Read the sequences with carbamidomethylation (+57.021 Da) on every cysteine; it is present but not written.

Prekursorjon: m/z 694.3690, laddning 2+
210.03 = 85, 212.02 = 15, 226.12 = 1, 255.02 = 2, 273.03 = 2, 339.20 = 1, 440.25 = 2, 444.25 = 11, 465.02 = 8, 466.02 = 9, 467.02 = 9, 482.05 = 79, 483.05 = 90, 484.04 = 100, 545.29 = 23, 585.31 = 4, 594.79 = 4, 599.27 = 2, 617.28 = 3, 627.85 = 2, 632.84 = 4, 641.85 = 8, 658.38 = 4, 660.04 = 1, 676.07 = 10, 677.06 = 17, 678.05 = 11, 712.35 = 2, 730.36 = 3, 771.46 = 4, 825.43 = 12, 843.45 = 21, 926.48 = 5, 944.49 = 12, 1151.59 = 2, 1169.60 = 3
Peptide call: EKETEIITPQIS
Confidence: confident
PTMs: none
Chemical formula: C60H102N14O23
Theoretical neutral mass: 1386.7242 Da
Mass error: -0.6 ppm
Backbone bonds with an ion: 6 of 11
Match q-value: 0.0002
Neutral mass: 1386.723 Da
Peak labels: 545.29 = y_5; 843.45 = b_7; 944.49 = b_8; 825.43 = b_7-H2O; 444.25 = y_4; 641.85 = b_11^2; 926.48 = b_8-H2O; 632.84 = b_11-H2O^2; 585.31 = b_10^2; 771.46 = y_7; 658.38 = y_6; 1169.60 = b_10; 730.36 = b_6; 617.28 = b_5; 712.35 = b_6-H2O; 440.25 = internal ITPQ; 599.27 = b_5-H2O; 1151.59 = b_10-H2O; 339.20 = internal PQI

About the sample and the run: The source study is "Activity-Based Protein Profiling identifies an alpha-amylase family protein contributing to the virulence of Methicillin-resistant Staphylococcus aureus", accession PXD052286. The sample comes from Staphylococcus aureus. Activity-based protein profiling was used to find active retaining glycosidases in methicillin-resistant Staphylococcus aureus as possible drug targets. Live USA300 JE2 cells were labelled with a cocktail of three biotinylated glycosidase probes or with DMSO vehicle, in three biological replicates, and the probe-bound proteins were enriched on streptavidin and identified by LC-MS/MS. Candidate enzymes were then tested by CRISPRi silencing for growth, biofilm formation and virulence. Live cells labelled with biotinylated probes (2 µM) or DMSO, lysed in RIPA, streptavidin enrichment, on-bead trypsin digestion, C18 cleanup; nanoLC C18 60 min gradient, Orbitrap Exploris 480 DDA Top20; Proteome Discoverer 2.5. Conditions of this sample: strain: USA300 JE2; material: cells; medium: tryptic soy agar with 100 mM MgCl2; time: 24 h growth; extract: streptavidin enrichment of probe-labelled proteins. The proteins had been digested by trypsin. Fragmentation type: CID.